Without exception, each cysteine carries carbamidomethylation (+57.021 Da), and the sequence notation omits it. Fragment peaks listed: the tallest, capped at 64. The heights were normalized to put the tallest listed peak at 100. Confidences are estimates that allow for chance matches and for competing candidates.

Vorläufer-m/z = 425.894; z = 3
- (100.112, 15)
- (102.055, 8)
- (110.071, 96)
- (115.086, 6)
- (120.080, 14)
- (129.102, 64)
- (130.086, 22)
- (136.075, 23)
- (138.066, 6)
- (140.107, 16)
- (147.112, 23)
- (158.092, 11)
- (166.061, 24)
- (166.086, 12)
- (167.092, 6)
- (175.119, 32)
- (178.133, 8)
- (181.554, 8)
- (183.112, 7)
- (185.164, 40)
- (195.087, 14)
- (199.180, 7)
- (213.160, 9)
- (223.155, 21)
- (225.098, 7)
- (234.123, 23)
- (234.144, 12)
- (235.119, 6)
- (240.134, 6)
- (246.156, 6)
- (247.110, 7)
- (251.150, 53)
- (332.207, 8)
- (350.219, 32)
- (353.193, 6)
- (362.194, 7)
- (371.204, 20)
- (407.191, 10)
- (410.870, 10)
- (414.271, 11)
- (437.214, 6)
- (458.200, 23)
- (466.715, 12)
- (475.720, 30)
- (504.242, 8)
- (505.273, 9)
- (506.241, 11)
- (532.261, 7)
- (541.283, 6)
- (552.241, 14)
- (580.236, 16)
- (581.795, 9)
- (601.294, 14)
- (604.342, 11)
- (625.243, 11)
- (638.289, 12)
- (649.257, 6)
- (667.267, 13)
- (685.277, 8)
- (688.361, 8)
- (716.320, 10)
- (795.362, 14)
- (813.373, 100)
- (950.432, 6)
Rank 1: IVLHPDTEHSK
Chance of being right: 0.99
Next best: none
Mods: none
Calculated monoisotopic mass: 1274.6619 Da
Bond coverage: 9 of 10
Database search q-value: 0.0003
From protein: RNA-binding protein 28 (RBM28, Q9NW13)
Species: Homo sapiens
Order taken from the database: T7-E8
Interpreted peaks:
- (100.112, 15) [?]
- (102.055, 8) [imm. E]
- (110.071, 96) [imm. H]
- (115.086, 6) [?]
- (120.080, 14) [?]
- (129.102, 64) [y1-18]
- (130.086, 22) [y1-17]
- (136.075, 23) [?]
- (138.066, 6) [?]
- (140.107, 16) [?]
- (147.112, 23) [y1]
- (158.092, 11) [?]
- (166.061, 24) [?]
- (166.086, 12) [?]
- (167.092, 6) [?]
- (175.119, 32) [?]
- (178.133, 8) [?]
- (181.554, 8) [?]
- (183.112, 7) [?]
- (185.164, 40) [a2]
- (195.087, 14) [?]
- (199.180, 7) [?]
- (213.160, 9) [b2]
- (223.155, 21) [LH-28 internal]
- (225.098, 7) [HS internal]
- (234.123, 23) [?]
- (234.144, 12) [y2]
- (235.119, 6) [HP internal]
- (240.134, 6) [?]
- (246.156, 6) [?]
- (247.110, 7) [?]
- (251.150, 53) [LH internal]
- (332.207, 8) [?]
- (350.219, 32) [VLH internal]
- (353.193, 6) [y3-18]
- (362.194, 7) [?]
- (371.204, 20) [y3]
- (407.191, 10) [y7(2+)]
- (410.870, 10) [?]
- (414.271, 11) [?]
- (437.214, 6) [?]
- (458.200, 23) [?]
- (466.715, 12) [y8-18(2+)]
- (475.720, 30) [y8(2+)]
- (504.242, 8) [?]
- (505.273, 9) [?]
- (506.241, 11) [?]
- (532.261, 7) [y9(2+)]
- (541.283, 6) [?]
- (552.241, 14) [?]
- (580.236, 16) [PDTEH internal]
- (581.795, 9) [y10(2+)]
- (601.294, 14) [y5]
- (604.342, 11) [?]
- (625.243, 11) [?]
- (638.289, 12) [?]
- (649.257, 6) [?]
- (667.267, 13) [PDTEHS internal]
- (685.277, 8) [?]
- (688.361, 8) [?]
- (716.320, 10) [y6]
- (795.362, 14) [y7-18]
- (813.373, 100) [y7]
- (950.432, 6) [y8]

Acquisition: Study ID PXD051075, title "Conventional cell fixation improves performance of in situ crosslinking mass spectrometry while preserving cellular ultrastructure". Species listed for the study: Escherichia coli and Homo sapiens. Experimental condition: strain: A549; material: cells; treatment: no fixation; dose: 1 mM labeling reagent; time: 30 min labeling; medium: Ham's F-12K with 10% FBS. Protein digestion was performed with trypsin. Measured on Orbitrap Eclipse (HCD).